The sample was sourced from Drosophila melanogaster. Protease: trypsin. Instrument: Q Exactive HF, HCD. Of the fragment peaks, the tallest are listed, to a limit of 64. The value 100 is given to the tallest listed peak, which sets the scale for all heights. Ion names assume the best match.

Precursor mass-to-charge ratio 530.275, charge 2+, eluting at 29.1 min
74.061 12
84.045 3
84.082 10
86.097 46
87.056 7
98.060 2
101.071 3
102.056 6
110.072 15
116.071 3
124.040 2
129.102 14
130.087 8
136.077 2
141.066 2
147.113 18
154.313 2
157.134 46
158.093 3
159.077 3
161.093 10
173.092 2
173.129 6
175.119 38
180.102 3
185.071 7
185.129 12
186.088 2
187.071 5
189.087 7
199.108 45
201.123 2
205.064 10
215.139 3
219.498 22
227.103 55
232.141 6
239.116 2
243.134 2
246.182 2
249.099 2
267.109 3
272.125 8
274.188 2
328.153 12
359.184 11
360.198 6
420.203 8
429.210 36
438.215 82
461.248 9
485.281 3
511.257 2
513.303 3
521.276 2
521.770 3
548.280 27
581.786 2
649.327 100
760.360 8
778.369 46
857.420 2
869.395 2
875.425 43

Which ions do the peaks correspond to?
y(1) 175.119, y(2) 232.141, y(3) 360.198, y(4) 461.248, y(5) 548.280, y(6) 649.327, y(7) 778.369, y(8) 875.425, y(8)^2+ 438.215, b(2) 185.129, y(1)-NH3 158.093, y(7)-H2O 760.360, y(8)-H2O 857.420, y(8)-H2O^2+ 429.210, a(2) 157.134, precursor-H2O^2+ 521.276, TS-CO internal 161.093, QG internal 186.088, TS internal 189.087, PE-CO internal 199.108, PE internal 227.103, PET internal 328.153, imm(T) 74.061, imm(E-H2O) 84.045, imm(L/I) 86.097, imm(Q) 101.071, imm(E) 102.056

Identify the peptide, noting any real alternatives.
ALPETSTQGR
Match probability: 99%
Next best: none close

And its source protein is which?
Muscle-specific protein 300 kDa (Msp300, M9MRD1), residues 4131 to 4140.

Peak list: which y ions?
y1, y2, y3, y4, y5, y6, y7 and y8.

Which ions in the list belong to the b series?
b2.

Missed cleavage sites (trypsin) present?
No, none.